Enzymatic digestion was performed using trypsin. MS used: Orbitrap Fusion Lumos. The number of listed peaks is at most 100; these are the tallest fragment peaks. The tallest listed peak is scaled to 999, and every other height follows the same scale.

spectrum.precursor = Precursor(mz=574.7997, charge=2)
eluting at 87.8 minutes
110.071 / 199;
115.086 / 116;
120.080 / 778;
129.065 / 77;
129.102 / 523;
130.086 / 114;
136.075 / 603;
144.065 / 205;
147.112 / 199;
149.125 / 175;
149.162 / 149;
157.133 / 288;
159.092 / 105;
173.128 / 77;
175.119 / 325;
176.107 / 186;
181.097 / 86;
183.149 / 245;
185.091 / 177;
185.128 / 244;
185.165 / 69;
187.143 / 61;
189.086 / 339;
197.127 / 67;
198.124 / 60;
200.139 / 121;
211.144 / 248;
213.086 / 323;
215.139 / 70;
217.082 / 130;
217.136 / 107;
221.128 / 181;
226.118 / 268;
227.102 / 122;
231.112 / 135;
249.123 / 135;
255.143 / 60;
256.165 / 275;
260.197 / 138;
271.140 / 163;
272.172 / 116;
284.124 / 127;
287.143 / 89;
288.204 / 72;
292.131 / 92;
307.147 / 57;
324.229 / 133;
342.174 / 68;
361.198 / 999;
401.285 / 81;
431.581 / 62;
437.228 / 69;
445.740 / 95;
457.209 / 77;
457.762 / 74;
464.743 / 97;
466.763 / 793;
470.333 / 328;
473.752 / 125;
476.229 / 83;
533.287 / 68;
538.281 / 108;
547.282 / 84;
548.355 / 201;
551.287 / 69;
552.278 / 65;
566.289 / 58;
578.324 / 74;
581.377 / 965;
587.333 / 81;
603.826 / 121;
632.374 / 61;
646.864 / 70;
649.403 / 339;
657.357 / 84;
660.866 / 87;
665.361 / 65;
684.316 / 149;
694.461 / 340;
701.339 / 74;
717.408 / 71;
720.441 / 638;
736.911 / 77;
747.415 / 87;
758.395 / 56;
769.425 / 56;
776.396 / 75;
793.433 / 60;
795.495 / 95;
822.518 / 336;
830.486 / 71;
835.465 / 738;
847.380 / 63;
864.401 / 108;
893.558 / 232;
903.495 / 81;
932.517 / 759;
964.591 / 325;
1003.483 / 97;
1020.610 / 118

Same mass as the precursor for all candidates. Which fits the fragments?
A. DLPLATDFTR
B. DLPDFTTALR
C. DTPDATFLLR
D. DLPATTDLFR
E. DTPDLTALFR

Candidate C: DTPDATFLLR.

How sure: 99%
Fragment assignments:
m/z 120.080: F immonium
m/z 175.119: y1
m/z 189.086: a2
m/z 217.082: b2
m/z 284.124: PDA internal
m/z 288.204: y2
m/z 401.285: y3
m/z 457.762: y8-H2O++
m/z 466.763: y8++
m/z 548.355: y4
m/z 566.289: precursor-NH3++
m/z 632.374: y5-NH3
m/z 649.403: y5
m/z 720.441: y6
m/z 835.465: y7
m/z 932.517: y8
Probable co-eluting peptide: ALAAQLPVLPR, charge 2, m/z 574.86; its peaks: b2 185.128, b3 256.165, y2 272.172, y5 581.377, y6 694.461, y7 822.518, y8 893.558, y9 964.591